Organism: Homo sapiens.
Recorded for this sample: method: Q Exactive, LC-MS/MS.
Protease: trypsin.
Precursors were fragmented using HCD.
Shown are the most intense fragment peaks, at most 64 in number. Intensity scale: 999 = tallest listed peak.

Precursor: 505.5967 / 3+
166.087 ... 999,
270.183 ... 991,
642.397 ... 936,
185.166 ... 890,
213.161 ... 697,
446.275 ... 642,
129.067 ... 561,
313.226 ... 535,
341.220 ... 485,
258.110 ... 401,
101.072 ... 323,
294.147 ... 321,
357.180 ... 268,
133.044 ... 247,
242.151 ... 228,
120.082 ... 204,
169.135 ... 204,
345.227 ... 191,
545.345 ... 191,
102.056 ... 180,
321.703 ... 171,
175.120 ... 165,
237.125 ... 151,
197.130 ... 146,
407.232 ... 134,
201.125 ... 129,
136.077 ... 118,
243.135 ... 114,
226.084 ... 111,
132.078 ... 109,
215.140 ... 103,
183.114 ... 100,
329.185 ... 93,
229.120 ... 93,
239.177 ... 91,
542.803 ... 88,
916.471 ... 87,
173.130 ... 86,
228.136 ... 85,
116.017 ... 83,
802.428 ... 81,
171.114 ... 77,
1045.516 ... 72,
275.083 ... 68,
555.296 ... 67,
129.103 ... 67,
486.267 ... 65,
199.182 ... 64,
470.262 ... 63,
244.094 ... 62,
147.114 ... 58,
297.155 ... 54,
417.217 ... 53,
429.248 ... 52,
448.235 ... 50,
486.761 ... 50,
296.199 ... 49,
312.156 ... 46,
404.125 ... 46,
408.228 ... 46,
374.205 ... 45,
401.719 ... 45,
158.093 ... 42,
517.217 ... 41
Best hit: GAQ[Deamidated]VIENC[Carbamidomethyl]PVTGIR [99%]
Elemental formula: C63H107N19O22S | Monoisotopic mass: 1513.7559 Da | Precursor error: +8.2 ppm | Intensity explained: 37% | Bond coverage: 11 of 13 | From protein: Sarcosine dehydrogenase, mitochondrial (SARDH, Q9UL12) | Species: Homo sapiens | Stretches of unproven order: G1-A2, G12-I13
Peak assignments: [(101.072, "a2"), (102.056, "Imm-E"), (129.067, "b2"), (133.044, "Imm-C(cam)"), (158.093, "y1-17"), (175.120, "y1"), (258.110, "b3"), (321.703, "y6(2+)"), (329.185, "a4"), (345.227, "y3"), (357.180, "b4"), (401.719, "y7(2+)"), (404.125, "internal ENC[Carbamidomethyl]"), (429.248, "y4-17"), (446.275, "y4"), (470.262, "b5"), (545.345, "y5"), (642.397, "y6"), (802.428, "y7"), (916.471, "y8"), (1045.516, "y9")]